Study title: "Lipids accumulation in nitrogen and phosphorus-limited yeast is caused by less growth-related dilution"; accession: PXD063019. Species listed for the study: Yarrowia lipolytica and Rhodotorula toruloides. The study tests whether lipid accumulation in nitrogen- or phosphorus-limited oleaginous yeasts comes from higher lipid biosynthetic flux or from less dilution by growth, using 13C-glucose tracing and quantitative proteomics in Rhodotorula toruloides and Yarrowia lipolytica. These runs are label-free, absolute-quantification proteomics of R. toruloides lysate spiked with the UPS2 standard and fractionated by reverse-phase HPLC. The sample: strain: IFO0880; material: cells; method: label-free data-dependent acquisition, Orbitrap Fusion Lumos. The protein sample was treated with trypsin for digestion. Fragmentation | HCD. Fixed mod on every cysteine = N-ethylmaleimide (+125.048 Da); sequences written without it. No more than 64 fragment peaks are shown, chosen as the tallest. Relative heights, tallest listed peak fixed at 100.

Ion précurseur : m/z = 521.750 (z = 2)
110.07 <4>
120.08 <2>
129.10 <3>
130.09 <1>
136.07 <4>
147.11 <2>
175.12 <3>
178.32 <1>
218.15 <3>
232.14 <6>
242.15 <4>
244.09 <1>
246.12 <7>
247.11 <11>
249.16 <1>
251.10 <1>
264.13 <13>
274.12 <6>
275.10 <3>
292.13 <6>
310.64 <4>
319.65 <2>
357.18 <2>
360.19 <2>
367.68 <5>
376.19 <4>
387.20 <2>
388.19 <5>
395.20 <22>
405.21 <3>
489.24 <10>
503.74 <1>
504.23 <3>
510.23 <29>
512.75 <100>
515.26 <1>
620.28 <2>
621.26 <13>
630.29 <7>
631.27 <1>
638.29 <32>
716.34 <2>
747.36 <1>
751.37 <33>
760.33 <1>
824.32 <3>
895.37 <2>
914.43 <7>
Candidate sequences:
#1 QYLQDYGR, near certain, 99%
Modified residues: none | Measured neutral mass: 1041.485 Da
Ions assigned: 175.12 y1, 232.14 y2, 395.20 y3, 510.23 y4, 638.29 y5, 319.65 y5(2+), 751.37 y6, 376.19 y6(2+), 914.43 y7, 292.13 b2, 405.21 b3, 247.11 y4-NH3(2+), 620.28 y5-H2O, 621.26 y5-NH3, 310.64 y5-H2O(2+), 367.68 y6-NH3(2+), 274.12 b2-H2O, 275.10 b2-NH3, 387.20 b3-H2O, 388.19 b3-NH3, 515.26 b4-H2O, 630.29 b5-H2O, 631.27 b5-NH3, 264.13 a2, 512.75 parent-H2O(2+), 242.15 LQ internal, 244.09 QD internal, 357.18 LQD internal, 136.07 immonium Y